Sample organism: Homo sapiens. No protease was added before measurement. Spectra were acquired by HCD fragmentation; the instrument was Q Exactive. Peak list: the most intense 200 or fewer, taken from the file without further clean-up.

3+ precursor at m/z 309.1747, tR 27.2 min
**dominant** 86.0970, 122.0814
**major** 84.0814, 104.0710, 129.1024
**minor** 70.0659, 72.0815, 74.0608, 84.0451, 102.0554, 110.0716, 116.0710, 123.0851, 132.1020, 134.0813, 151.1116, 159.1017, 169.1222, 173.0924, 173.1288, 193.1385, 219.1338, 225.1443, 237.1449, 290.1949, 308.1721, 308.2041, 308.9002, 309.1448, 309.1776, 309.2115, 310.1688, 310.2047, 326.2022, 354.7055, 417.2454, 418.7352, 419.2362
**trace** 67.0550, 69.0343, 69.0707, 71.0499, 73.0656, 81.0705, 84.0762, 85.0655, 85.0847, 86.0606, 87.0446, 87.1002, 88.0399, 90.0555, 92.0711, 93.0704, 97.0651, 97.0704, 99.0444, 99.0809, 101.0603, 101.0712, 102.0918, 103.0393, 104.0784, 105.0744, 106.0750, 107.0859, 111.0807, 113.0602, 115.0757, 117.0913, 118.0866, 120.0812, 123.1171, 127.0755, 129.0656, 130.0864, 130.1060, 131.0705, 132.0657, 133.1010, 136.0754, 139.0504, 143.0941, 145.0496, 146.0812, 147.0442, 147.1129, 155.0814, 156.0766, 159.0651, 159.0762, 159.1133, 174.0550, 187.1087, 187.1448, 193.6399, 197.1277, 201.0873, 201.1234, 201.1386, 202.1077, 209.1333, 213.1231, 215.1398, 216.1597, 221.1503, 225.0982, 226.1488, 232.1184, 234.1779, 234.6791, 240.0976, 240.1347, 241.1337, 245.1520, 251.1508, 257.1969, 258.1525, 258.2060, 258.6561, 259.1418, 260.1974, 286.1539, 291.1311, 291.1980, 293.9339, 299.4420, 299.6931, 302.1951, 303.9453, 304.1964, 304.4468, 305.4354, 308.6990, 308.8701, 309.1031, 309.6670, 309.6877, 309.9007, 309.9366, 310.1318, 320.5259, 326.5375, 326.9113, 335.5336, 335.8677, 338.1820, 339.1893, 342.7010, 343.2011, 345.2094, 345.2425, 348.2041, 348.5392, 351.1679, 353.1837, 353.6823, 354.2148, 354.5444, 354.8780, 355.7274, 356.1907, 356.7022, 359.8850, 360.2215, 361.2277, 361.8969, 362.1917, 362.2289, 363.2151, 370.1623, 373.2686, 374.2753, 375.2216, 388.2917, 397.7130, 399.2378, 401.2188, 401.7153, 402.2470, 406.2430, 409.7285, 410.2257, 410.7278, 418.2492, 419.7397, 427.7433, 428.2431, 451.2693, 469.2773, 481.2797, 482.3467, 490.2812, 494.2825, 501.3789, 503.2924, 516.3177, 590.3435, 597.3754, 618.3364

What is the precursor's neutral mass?
M = (m/z − 1.00728) × 3 = 924.502 Da.

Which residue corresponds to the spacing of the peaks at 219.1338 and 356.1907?
The spacing comes out at 137.0569. That corresponds to histidine (H), residue mass 137.0589.

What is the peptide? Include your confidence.
AEQKIHSL (0.99)

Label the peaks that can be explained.
86.0970,immonium L/I
84.0814,immonium K-NH3
418.7352,y7-H2O^2
110.0716,immonium H
102.0554,immonium E
132.1020,y1
173.0924,a2
84.0451,immonium E-H2O
309.1776,precursor^3
219.1338,y2
354.7055,y6-NH3^2
419.2362,y7-H2O^2 isotope
87.1002,immonium L/I isotope
354.2148,y6-H2O^2
201.0873,b2
101.0712,immonium Q
356.1907,y3
363.2151,y6^2
201.1234,y2-H2O
597.3754,y5
85.0847,immonium K-NH3 isotope
338.1820,y3-H2O
427.7433,y7^2
469.2773,y4
419.7397,y7-H2O^2 2nd isotope
397.7130,b7^2
428.2431,y7^2 isotope
451.2693,y4-H2O

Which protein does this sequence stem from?
Regulator of G-protein signaling 12 (RGS12, O14924), residues 264 to 271.

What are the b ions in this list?
b2 and b7.

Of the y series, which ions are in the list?
y1, y2, y3, y4, y5, y6 and y7.